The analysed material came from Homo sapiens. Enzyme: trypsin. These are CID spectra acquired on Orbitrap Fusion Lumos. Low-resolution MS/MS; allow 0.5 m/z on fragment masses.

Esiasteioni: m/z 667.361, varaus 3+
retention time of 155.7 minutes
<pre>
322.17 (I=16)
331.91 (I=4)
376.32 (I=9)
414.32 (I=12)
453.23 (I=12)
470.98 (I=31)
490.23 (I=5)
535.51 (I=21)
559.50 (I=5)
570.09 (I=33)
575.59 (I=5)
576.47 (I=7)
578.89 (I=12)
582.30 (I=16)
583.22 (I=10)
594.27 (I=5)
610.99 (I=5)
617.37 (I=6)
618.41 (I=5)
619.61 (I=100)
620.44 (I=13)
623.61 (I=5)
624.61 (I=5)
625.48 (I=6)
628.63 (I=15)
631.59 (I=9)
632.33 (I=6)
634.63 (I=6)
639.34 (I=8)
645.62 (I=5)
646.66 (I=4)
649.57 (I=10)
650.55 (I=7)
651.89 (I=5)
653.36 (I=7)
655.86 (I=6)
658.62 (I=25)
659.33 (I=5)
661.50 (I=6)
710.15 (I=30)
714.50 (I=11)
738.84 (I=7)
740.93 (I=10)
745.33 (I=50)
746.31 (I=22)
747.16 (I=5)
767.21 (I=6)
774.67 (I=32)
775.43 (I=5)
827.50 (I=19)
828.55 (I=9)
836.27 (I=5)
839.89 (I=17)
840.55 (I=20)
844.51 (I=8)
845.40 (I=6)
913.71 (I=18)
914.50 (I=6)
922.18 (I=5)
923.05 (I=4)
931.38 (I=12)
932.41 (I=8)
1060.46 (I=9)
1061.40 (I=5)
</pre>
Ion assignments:
322.17: y(2)
453.23: y(3)
470.98: b(7)++
535.51: b(8)++
570.09: b(9)-H2O++
582.30: y(4)
619.61: b(10)-H2O++
628.63: b(10)++
710.15: b(11)++
714.50: b(5)
745.33: y(5)
746.31: y(5) M+1
774.67: b(12)++
827.50: b(6)
828.55: b(6) M+1
839.89: b(13)++
844.51: y(6)
913.71: b(14)++
931.38: y(7)
932.41: y(7) M+1
1060.46: y(8)
1061.40: y(8) M+1
Suggested sequence: [TMT6plex]-VTQVGLLESVYEMFR [confident]
Modified residues: a TMT 6/10/11-plex tag on the N-terminus | Intensity explained: 62% | Source protein: DNA-dependent protein kinase catalytic subunit (PRKDC, P78527) | Protein's organism: Homo sapiens | Peptide ends: one end was not made by the enzyme | Residues whose order the peaks leave open: V1-G5